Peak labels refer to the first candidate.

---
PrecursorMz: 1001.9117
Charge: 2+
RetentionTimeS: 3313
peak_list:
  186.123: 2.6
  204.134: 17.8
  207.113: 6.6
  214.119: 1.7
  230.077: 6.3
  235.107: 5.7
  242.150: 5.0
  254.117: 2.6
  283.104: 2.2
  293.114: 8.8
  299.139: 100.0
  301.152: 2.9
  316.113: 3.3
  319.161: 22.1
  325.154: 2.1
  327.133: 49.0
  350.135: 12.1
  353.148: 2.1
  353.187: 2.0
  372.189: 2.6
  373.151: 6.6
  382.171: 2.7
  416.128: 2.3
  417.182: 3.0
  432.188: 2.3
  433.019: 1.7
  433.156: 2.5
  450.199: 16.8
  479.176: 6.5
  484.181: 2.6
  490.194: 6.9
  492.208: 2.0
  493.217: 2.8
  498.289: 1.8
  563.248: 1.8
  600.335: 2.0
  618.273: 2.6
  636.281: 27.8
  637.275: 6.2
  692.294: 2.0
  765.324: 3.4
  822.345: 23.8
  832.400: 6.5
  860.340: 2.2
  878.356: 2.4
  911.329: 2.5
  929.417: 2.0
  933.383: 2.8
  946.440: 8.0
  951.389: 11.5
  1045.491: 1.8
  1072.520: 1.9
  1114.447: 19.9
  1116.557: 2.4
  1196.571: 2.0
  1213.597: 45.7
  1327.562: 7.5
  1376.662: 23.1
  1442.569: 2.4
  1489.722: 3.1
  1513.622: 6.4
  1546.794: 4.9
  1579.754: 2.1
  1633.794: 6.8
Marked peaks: 186.123: y(2)-H2O, 204.134: y(2), 207.113: internal-YA-CO, 214.119: internal-GGV, 230.077: internal-DGG, 235.107: internal-YA, 293.114: internal-YE, 299.139: a(2), 301.152: y(3)-H2O, 316.113: internal-EGE, 319.161: y(3), 327.133: b(2), 350.135: internal-YAD, 373.151: internal-GEW, 432.188: y(4)-H2O, 433.156: internal-WMD, 450.199: y(4), 479.176: internal-YEGE, 490.194: b(3), 618.273: y(5)-H2O, 636.281: y(5), 765.324: y(6), 822.345: y(7), 933.383: y(8)-H2O, 951.389: y(8), 1114.447: y(9), 1327.562: y(12), 1513.622: y(14)
Call: YYYADGGVYEGEWMDGK 0.99
Formula: C92H119N19O30S; Monoisotopic mass: 2001.8091 Da; Matched intensity: 70%; Protein: MORN repeat-containing protein 1 (LMXM_29_3310, E9B1A6); Species: Leishmania mexicana; Neutral mass: 2001.809 Da
Apparently also in the isolation window: AVAESGIYPAVNPLEC[Carbamidomethyl]ASR, charge 2, m/z 1002.50; its peaks: 242.150: b(3), 493.217: y(4), 832.400: y(7), 946.440: y(8), 1213.597: y(11), 1376.662: y(12), 1633.794: y(15)

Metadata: The origin of the sample is Leishmania mexicana MHOM/GT/2001/U1103. Promastigotes extracted with 1% octylglucoside, then 1M NaCl; flagellar skeletons purified by sucrose gradient centrifugation; FASP tryptic digestion; LC-MS/MS on Q Exactive; label-free quantitation (SINQ). The peptides result from digestion with trypsin. The spectra come from Q Exactive, and fragmentation was by HCD.